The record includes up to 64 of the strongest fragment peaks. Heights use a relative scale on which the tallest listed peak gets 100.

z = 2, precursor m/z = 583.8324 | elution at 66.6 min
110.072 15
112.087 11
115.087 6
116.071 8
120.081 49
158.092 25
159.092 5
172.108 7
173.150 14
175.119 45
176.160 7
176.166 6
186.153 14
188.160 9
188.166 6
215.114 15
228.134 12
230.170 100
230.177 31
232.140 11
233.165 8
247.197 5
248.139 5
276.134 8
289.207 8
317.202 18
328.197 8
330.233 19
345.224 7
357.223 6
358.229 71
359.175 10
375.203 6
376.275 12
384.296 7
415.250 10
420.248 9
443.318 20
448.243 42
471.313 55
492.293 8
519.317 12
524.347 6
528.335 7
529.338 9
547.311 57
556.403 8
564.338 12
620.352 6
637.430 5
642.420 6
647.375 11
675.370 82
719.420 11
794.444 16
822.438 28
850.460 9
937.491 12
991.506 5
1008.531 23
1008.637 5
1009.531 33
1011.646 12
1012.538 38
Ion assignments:
112.087,imm(R-NH3)
120.081,imm(F)
158.092,y1-NH3
175.119,y1
215.114,y2-NH3
230.170,whole tag
232.140,y2
289.207,a1
317.202,b1
328.197,y3-NH3
345.224,y3
359.175,internal-MVQ
375.203,internal-VQF
420.248,a2
448.243,b2
492.293,y4
519.317,a3
547.311,b3
620.352,y5
647.375,a4
675.370,b4
719.420,y6
794.444,a5
822.438,b5
850.460,y7
Candidate: [TMT6plex]-SMVQFIGR
Match probability: 0.99
Lower-ranked matches: none
Mods: a TMT 6/10/11-plex tag on the N-terminus; Molecular formula: C49[13C]4H88N13[15N]O13S; Theoretical neutral mass: 1165.6481 Da; Mass error: +1.9 ppm; Intensity explained: 53%; Cleavages seen: 7 of 7; Protein: Mitochondrial carrier homolog 2 (MTCH2, Q9Y6C9); Position in protein: 148-155; Taxon: Homo sapiens; Residues whose order the peaks leave open: none

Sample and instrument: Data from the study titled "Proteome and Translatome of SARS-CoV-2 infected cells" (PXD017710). Taxon: Homo sapiens. Methanol/chloroform precipitation, urea lysis, LysC/trypsin digestion, C18 SepPak desalting, TMT labelling, pooling, high-pH reversed-phase fractionation (8 fractions); Q Exactive HF. The sample: run type: fraction series; material: cells; fraction: 7. Proteins were cut into peptides with trypsin. Acquired on Q Exactive HF with HCD.